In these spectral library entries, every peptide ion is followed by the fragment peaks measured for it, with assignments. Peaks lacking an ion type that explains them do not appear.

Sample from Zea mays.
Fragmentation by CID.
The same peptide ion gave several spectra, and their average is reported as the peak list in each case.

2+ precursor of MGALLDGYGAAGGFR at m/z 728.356
260.102	19	b3
345.191	21	a4
355.225	8	internal GALL
373.184	30	b4
374.182	5	b4 13C
379.207	5	y3
436.218	10	y4
458.272	14	a5
468.276	15	b5-H2O
486.266	16	b5
490.234	6	y5-NH3
507.258	18	y5
601.297	28	b6
635.320	55	y7
719.333	10	precursor-H2O++
719.854	6	precursor-NH3++
798.385	12	y8
838.393	8	y9-NH3
855.397	75	y9
860.390	5	b9-H2O
970.426	100	y10
1083.510	60	y11
1196.596	8	y12
Estimated confidence: near certain

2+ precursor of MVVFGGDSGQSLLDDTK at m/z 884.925
330.176	51	b3
478.209	24	y4
591.288	76	b6
704.371	19	y6
706.313	31	b7
720.327	82	y14++
769.859	77	y15++
770.360	100	y15++ 13C
791.404	25	y7
976.483	36	y9
1063.517	18	y10
1292.589	56	y13
1439.661	32	y14
Estimated confidence: near certain

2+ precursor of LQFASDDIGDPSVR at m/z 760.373
242.145	39	b2
347.167	8	internal QFA
372.188	6	b3-NH3
389.125	4	internal ASDD
389.211	41	b3
421.164	5	internal FASD
432.253	4	a4
443.220	6	b4-NH3
458.264	100	y4
460.247	20	b4
547.280	8	b5
573.290	16	y5
630.311	78	y6
639.793	26	y12++
662.302	7	b6
694.816	14	y13-H2O++
703.824	15	y13++
743.395	31	y7
751.360	12	precursor-H2O++
751.846	24	precursor-NH3++
777.331	18	b7
858.419	32	y8
862.416	6	a8
890.410	14	b8
973.449	36	y9
1060.476	77	y10
1062.466	23	b10
1131.512	52	y11
1278.579	72	y12
Estimated confidence: near certain

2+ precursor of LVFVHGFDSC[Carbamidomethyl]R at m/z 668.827
213.155	8	b2
360.222	29	b3
384.195	7	internal FVH
422.175	16	y3
431.294	5	a4
439.675	35	y7++
459.289	8	b4
489.209	12	y8++
537.199	8	y4
562.741	44	y9++
568.350	13	a5
596.346	19	b5
612.274	16	y10++
653.365	7	b6
659.811	7	precursor-H2O++
684.266	15	y5
741.287	100	y6
861.321	5	y7-NH3
878.343	89	y7
915.456	7	b8
977.412	25	y8
1124.479	20	y9
Estimated confidence: near certain